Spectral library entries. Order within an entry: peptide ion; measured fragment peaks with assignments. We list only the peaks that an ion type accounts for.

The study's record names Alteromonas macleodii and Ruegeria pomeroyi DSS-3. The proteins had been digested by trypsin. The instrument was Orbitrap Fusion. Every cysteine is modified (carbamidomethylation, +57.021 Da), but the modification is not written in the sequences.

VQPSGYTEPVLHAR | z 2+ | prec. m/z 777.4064
157.097 12 PS-CO internal
169.133 5 PV-CO internal
175.119 20 y1
185.092 15 PS internal
197.129 8 PV internal
211.108 26 b2-NH3
224.102 10 PSG-H2O internal
228.134 41 b2
242.113 16 PSG internal
246.156 9 y2
383.215 11 y3
496.298 8 y4
655.335 5 y12-NH3 2+
663.843 33 y12 2+
664.344 35 y12 2+ M+1
692.419 76 y6
718.874 7 y13-H2O 2+
719.369 11 y13-H2O 2+ M+1
821.459 23 y7
922.510 40 y8
1085.572 11 y9
1142.595 25 y10
1212.608 5 y11-NH3
1229.625 24 y11
1230.631 25 y11 M+1
1309.655 7 y12-NH3
1326.680 98 y12
1327.682 100 y12 M+1
Estimated confidence: 99%

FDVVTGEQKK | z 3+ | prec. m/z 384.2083
235.108 32 a2
258.145 23 y4-NH3 2+
263.102 31 b2
275.207 19 y2
288.119 10 TGE internal
314.170 7 DVV internal
315.129 9 GEQ internal
345.692 17 y6 2+
362.171 11 b3
386.243 12 y3-NH3
395.226 16 y7 2+
403.267 13 y3
416.177 12 TGEQ internal
514.296 8 y4-H2O
532.308 8 y4
589.330 45 y5
690.377 100 y6
789.446 43 y7
Estimated confidence: 99%

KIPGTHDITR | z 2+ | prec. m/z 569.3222
155.081 10 PG internal
158.092 1 y1-NH3
175.119 9 y1
214.191 2 a2
224.176 4 b2-H2O
225.159 1 b2-NH3
239.114 2 TH internal
242.186 7 b2
253.093 3 HD internal
256.129 4 PGT internal
276.167 3 y2
321.172 8 y5 2+
362.691 5 y6-H2O 2+
371.695 6 y6 2+
389.250 17 y3
391.200 2 y7-H2O 2+
400.207 12 y7 2+
439.728 20 y8-H2O 2+
448.733 100 y8 2+
504.278 11 y4
508.215 7 PGTHD internal
621.298 3 PGTHDI internal
641.336 11 y5
742.386 5 y6
799.405 16 y7
878.448 3 y8-H2O
879.428 5 y8-NH3
896.457 94 y8
1009.542 3 y9
Estimated confidence: 99%

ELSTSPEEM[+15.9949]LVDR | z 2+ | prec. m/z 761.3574
175.119 56 y1
215.139 85 a2
225.123 17 b2-H2O
243.133 34 b2
290.145 17 y2
312.154 29 b3-H2O
330.164 11 b3
356.144 7 PEE internal
389.214 13 y3
413.203 9 b4-H2O
470.740 10 y8-CH4SO 2+
502.299 12 y4
502.739 57 y8 2+
546.255 17 y9 2+
585.336 10 y5-CH4SO
649.326 11 y5
714.374 12 y6-CH4SO
778.378 17 y6
907.422 11 y7
940.472 99 y8-CH4SO
1004.470 100 y8
1027.504 35 y9-CH4SO
1091.500 33 y9
1128.553 17 y10-CH4SO
1192.548 18 y10
1215.580 29 y11-CH4SO
1279.584 24 y11
Estimated confidence: 99%

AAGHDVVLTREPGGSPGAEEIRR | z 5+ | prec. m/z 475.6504
155.081 9 PG internal
167.093 13 GH-CO internal
175.119 38 y1
195.088 23 GH internal
222.655 18 y3 2+
253.093 13 HD internal
266.125 9 AGH internal
287.177 11 y4 2+
309.167 10 a4
309.838 29 y8 3+
310.115 22 GHD internal
337.161 8 b4
381.150 15 AGHD internal
387.217 7 y6 2+
415.727 53 y7 2+
452.185 28 b5
455.741 14 y8-NH3 2+
464.255 92 y8 2+
504.262 7 y14 3+
523.261 13 a6
537.945 49 y15 3+
551.256 44 b6
556.323 7 y4-NH3
564.791 7 y11 2+
575.301 9 b11 2+
575.639 100 y16 3+
608.662 35 y17 3+
613.317 30 y12 2+
641.684 21 y18 3+
650.324 19 b7
680.026 38 y19 3+
680.849 11 b14 2+
813.423 13 y7-NH3
Estimated confidence: 99%

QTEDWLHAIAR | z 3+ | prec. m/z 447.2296
157.133 4 AI-CO internal
158.092 9 y1-NH3
159.091 69 immonium W
175.119 39 y1
181.108 5 HA-CO internal
185.127 4 AI internal
209.103 13 HA internal
212.103 9 b2-H2O
213.087 10 b2-NH3
227.065 4 ED-H2O internal
229.130 14 y2-NH3
245.076 4 ED internal
246.156 18 y2
251.150 9 LH internal
274.118 12 DW-CO internal
284.171 61 y5 2+
302.113 12 DW internal
322.187 9 LHA internal
340.713 16 y6 2+
341.145 4 b3-H2O
346.125 4 TED internal
359.239 29 y3
393.224 17 HAIA internal
413.146 5 EDW-H2O internal
425.240 7 y7-NH3 2+
430.277 100 y4
431.157 4 EDW internal
433.753 11 y7 2+
437.229 4 WLH internal
441.225 11 prec-H2O 3+
456.172 28 b4-H2O
491.266 13 y8 2+
546.782 14 y9-H2O 2+
550.307 4 y5-NH3
555.787 6 y9 2+
567.335 89 y5
642.251 16 b5-H2O
755.334 10 b6-H2O
866.498 4 y7
981.528 4 y8
Estimated confidence: 99%